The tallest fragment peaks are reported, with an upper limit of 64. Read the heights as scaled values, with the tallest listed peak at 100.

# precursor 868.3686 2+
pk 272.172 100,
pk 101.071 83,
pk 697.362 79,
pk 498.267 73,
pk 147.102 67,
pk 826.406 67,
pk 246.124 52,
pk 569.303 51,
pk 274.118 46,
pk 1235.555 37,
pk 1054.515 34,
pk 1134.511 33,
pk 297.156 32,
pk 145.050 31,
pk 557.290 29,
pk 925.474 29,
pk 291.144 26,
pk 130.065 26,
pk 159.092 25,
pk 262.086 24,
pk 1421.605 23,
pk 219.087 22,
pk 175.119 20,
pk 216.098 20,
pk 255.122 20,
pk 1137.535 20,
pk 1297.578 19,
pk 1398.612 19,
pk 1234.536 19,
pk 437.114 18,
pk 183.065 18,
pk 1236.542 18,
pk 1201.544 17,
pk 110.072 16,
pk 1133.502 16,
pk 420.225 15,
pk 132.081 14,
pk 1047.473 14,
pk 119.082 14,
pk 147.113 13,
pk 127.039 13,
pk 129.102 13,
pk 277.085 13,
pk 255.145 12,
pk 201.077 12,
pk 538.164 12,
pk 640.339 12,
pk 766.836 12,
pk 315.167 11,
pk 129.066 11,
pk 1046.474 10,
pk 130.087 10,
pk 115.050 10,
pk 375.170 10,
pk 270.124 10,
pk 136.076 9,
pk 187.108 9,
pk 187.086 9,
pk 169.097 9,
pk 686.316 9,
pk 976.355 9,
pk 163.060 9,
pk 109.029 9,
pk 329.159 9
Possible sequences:
1. SWTC[Carbamidomethyl]M[Oxidation]EVEGAAPEPR [highly likely]
Modifications: carbamidomethylation on C4 and oxidation on M5
Formula: C72H110N20O26S2
Calculated monoisotopic mass: 1734.7342 Da
Explained intensity: 55%
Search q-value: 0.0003
Annotated peaks:
175.119 → y1
272.172 → y2
498.267 → y4
569.303 → y5
640.339 → y6
697.362 → y7
826.406 → y8
925.474 → y9
1054.515 → y10
1201.544 → y11
274.118 → b2
375.170 → b3
255.145 → y2-NH3
1297.578 → y12-CH4SO
246.124 → a2
101.071 → int. GA-CO
129.066 → int. GA
169.097 → int. AP
262.086 → int. TC[Carbamidomethyl]
277.085 → int. M[Oxidation]E
297.156 → int. GAAP
437.114 → int. C[Carbamidomethyl]M[Oxidation]E
538.164 → int. TC[Carbamidomethyl]M[Oxidation]E
159.092 → imm. W

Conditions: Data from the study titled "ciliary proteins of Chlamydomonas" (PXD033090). Taxonomy: Chlamydomonas reinhardtii. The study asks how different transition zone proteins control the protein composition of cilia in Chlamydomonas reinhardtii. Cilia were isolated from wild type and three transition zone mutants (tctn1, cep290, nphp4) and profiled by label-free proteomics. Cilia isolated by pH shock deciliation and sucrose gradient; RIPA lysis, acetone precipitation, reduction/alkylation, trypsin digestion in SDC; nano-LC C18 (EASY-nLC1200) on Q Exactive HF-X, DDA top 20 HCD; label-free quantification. Conditions of this sample: strain: 21gr (CC-1690, mt+); genotype: wild type; material: cilia. The peptides come from proteins digested with trypsin. Method used for fragmentation: HCD.